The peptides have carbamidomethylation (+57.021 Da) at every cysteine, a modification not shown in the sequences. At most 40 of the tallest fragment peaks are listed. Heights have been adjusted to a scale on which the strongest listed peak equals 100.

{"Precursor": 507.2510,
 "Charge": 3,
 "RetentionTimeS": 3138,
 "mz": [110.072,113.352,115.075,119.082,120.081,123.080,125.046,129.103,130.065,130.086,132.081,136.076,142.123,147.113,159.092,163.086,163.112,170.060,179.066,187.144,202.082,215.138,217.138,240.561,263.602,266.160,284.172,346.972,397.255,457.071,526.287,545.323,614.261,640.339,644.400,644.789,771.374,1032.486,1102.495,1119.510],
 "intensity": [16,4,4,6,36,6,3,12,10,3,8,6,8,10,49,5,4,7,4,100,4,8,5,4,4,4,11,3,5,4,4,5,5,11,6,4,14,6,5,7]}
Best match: TIWSNFMNELHK
Chance of being right: 99%
Could also be: none in contention
Mods: none; Chemical formula: C69H102N18O19S; Backbone bonds with an ion: 8 of 11; From protein: Penicillin-binding protein 1A (ANACAC_02577, B0MG67); Protein's organism: Anaerostipes caccae; Residues whose order the peaks leave open: T1-I2, N5-F6, N8-E9
Annotated peaks:
mz,ion
187.144,a2
159.092,immonium W
120.081,immonium F
110.072,immonium H
771.374,y6
129.103,y1-18
284.172,y2
640.339,y5
147.113,y1
215.138,b2
1119.510,y9
1032.486,y8
397.255,y3
1102.495,y9-17
202.082,int. SN
644.789,y10-17^2
266.160,y2-18
130.086,y1-17

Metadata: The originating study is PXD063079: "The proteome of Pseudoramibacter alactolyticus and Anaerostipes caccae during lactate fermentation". Species listed for the study: Anaerostipes caccae and Pseudoramibacter alactolyticus. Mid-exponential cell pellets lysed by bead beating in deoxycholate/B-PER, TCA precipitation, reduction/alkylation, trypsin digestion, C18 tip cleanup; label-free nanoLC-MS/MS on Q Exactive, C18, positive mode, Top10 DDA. Sample details: material: cells; time: mid-exponential phase. Digested with trypsin. Spectra were acquired by HCD fragmentation; the instrument was Q Exactive.